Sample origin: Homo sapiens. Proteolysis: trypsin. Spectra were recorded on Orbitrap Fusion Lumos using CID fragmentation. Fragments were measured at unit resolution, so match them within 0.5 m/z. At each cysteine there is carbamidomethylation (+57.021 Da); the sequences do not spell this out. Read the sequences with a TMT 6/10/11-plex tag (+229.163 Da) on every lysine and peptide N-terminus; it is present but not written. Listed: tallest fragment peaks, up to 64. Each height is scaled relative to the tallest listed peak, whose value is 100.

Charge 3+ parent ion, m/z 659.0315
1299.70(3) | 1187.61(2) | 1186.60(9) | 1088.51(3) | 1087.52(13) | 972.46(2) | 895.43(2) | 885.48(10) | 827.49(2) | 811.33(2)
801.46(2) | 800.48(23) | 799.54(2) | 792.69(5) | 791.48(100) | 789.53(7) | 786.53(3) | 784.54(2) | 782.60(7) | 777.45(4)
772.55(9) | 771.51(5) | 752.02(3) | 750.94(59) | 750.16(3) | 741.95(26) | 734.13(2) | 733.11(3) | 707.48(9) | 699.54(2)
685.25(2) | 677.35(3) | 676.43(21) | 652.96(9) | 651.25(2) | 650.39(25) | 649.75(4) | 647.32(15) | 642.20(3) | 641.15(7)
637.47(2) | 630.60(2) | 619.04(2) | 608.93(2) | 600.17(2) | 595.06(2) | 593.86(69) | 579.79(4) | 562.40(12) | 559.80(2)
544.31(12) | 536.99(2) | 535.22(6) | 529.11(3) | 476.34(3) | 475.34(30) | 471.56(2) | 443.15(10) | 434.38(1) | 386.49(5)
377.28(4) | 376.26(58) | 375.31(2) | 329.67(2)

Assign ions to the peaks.
376.26 = y1, 475.34 = y2, 562.40 = y3, 676.43 = y4, 789.53 = y5, 685.25 = b3, 786.53 = b4, 885.48 = b5, 443.15 = b5++, 972.46 = b6, 1087.52 = b7, 544.31 = b7++, 1186.60 = b8, 593.86 = b8++, 1299.70 = b9, 650.39 = b9++, 707.48 = b10++, 750.94 = b11++, 800.48 = b12++, 771.51 = y5-H2O, 772.55 = y5-NH3, 535.22 = b7-H2O++, 741.95 = b11-H2O++, 791.48 = b12-H2O++, 652.96 = precursor-H2O+++, 377.28 = y1 isotope, 476.34 = y2 isotope, 677.35 = y4 isotope, 1088.51 = b7 isotope, 1187.61 = b8 isotope

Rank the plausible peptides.
YYETVSDVLNSVK, firm

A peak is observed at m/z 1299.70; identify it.
At m/z 1299.70: b9, corresponding to the first 9 residues (YYETVSDVL), charge 1+.